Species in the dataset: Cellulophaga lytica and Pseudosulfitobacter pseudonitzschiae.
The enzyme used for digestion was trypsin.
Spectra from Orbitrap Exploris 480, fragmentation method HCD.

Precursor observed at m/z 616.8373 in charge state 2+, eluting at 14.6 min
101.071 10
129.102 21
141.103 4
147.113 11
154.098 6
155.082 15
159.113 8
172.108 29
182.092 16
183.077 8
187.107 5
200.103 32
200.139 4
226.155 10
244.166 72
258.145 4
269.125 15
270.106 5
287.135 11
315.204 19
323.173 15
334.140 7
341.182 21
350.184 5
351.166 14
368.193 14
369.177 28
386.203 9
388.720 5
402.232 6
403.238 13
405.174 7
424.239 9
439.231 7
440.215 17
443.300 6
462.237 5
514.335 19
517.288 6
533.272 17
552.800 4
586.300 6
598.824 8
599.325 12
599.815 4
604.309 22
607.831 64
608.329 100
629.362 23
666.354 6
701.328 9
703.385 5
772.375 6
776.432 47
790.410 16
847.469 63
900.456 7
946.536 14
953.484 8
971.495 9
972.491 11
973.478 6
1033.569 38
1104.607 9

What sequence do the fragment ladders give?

Precursor at m/z 616.8373 and 2+, hence neutral mass 1231.660 Da.

y series, read from the C-terminus, starting from water plus a proton (19.018):
y1 147.113: +128.095 = K
y2 244.166: +97.053 = P
y3 315.204: +71.038 = A
y4 443.300: +128.096 = K
y5 514.335: +71.035 = A
y6 629.362: +115.027 = D
y7 776.432: +147.070 = F
y8 847.469: +71.037 = A
y9 946.536: +99.067 = V
y10 1033.569: +87.033 = S
y11 1104.607: +71.038 = A
Remaining mass between the last y ion and MH+: 128.06 = Q

The b ions, taken from the N-terminus, build up from a proton (1.007):
b2 200.103: +199.096 = perhaps A + Q (order unknown)
b3 287.135: +87.032 = S
b4 386.203: +99.068 = V
b6 604.309: +218.106 = perhaps A + F (order unknown)

The matched peptide is QASVAFDAKAPK, calculated mass 1231.656 Da.

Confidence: very high
Annotation: {"147.11": "y1+", "244.17": "y2+", "315.20": "y3+", "443.30": "y4+", "514.34": "y5+", "629.36": "y6+", "776.43": "y7+", "388.72": "y7++", "847.47": "y8+", "424.24": "y8++", "946.54": "y9+", "1033.57": "y10+", "517.29": "y10++", "1104.61": "y11+", "200.10": "b2+", "287.14": "b3+", "386.20": "b4+", "604.31": "b6+", "129.10": "y1-H2O+", "226.16": "y2-H2O+", "182.09": "b2-H2O+", "183.08": "b2-NH3+", "269.13": "b3-H2O+", "270.11": "b3-NH3+", "368.19": "b4-H2O+", "369.18": "b4-NH3+", "439.23": "b5-H2O+", "440.22": "b5-NH3+", "586.30": "b6-H2O+", "701.33": "b7-H2O+", "900.46": "b9-H2O+", "971.50": "b10-H2O+", "101.07": "a1+", "172.11": "a2+", "607.83": "prec-H2O++", "159.11": "int. SV-CO", "187.11": "int. SV", "200.14": "int. AK", "258.15": "int. ASV", "334.14": "int. AFD", "405.17": "int. AFDA", "462.24": "int. FDAK", "972.49": "b10-H2O+ isotope"}